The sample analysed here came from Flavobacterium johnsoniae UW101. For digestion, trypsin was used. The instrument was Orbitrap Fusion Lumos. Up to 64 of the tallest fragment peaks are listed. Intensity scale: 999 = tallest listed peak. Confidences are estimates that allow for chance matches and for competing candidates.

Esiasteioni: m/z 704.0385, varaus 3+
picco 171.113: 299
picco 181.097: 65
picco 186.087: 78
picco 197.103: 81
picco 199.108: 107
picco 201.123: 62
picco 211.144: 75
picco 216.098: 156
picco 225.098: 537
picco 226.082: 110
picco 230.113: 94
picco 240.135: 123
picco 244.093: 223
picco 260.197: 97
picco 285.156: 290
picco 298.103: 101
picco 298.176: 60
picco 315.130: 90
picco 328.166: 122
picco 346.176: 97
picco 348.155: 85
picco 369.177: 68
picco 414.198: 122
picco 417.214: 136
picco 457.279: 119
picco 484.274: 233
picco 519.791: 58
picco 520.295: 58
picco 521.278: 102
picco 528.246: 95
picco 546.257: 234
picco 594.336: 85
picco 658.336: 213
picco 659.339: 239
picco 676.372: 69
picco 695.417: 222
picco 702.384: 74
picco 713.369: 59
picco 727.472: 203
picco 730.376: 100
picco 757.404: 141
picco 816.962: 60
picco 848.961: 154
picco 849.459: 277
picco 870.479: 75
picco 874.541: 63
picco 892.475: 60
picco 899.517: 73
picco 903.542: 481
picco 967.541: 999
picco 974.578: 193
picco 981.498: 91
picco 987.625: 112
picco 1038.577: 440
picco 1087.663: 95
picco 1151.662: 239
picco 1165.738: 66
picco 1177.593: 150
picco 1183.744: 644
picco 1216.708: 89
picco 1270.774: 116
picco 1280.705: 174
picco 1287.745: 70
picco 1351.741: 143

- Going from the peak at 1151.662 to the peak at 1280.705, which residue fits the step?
  The residue matching the gap of 129.043 is glutamate (E), residue mass 129.043.

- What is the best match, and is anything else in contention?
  {"VANEPTFAELAPLVHNM(ox)IK": "99%"}

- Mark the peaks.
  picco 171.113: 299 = b2+
picco 181.097: 65 = ?
picco 186.087: 78 = ?
picco 197.103: 81 = ?
picco 199.108: 107 = ?
picco 201.123: 62 = ?
picco 211.144: 75 = ?
picco 216.098: 156 = ?
picco 225.098: 537 = ?
picco 226.082: 110 = ?
picco 230.113: 94 = ?
picco 240.135: 123 = ?
picco 244.093: 223 = ?
picco 260.197: 97 = y2+
picco 285.156: 290 = b3+
picco 298.103: 101 = ?
picco 298.176: 60 = ?
picco 315.130: 90 = ANE internal
picco 328.166: 122 = PTF-H2O internal
picco 346.176: 97 = PTF internal
picco 348.155: 85 = FAE internal
picco 369.177: 68 = ?
picco 414.198: 122 = b4+
picco 417.214: 136 = PTFA internal
picco 457.279: 119 = y4-CH4SO+
picco 484.274: 233 = y8++
picco 519.791: 58 = y9++
picco 520.295: 58 = y9++ 13C
picco 521.278: 102 = y4+
picco 528.246: 95 = ?
picco 546.257: 234 = PTFAE internal
picco 594.336: 85 = y5-CH4SO+
picco 658.336: 213 = y5+
picco 659.339: 239 = PTFAEL internal
picco 676.372: 69 = y12++
picco 695.417: 222 = ?
picco 702.384: 74 = ?
picco 713.369: 59 = ?
picco 727.472: 203 = ?
picco 730.376: 100 = ?
picco 757.404: 141 = y6+
picco 816.962: 60 = y15-CH4SO++
picco 848.961: 154 = y15++
picco 849.459: 277 = y15++ 13C
picco 870.479: 75 = y7+
picco 874.541: 63 = ?
picco 892.475: 60 = ?
picco 899.517: 73 = ?
picco 903.542: 481 = y8-CH4SO+
picco 967.541: 999 = y8+
picco 974.578: 193 = y9-CH4SO+
picco 981.498: 91 = ?
picco 987.625: 112 = ?
picco 1038.577: 440 = y9+
picco 1087.663: 95 = y10-CH4SO+
picco 1151.662: 239 = y10+
picco 1165.738: 66 = ?
picco 1177.593: 150 = ?
picco 1183.744: 644 = ?
picco 1216.708: 89 = y11-CH4SO+
picco 1270.774: 116 = ?
picco 1280.705: 174 = y11+
picco 1287.745: 70 = y12-CH4SO+
picco 1351.741: 143 = y12+
Likely also present: HSPVLFPIVGTLK [z=2] - b2+ 225.098, y7+ 727.472, y8+ 874.541, y9+ 987.625, y11+ 1183.744, y12+ 1270.774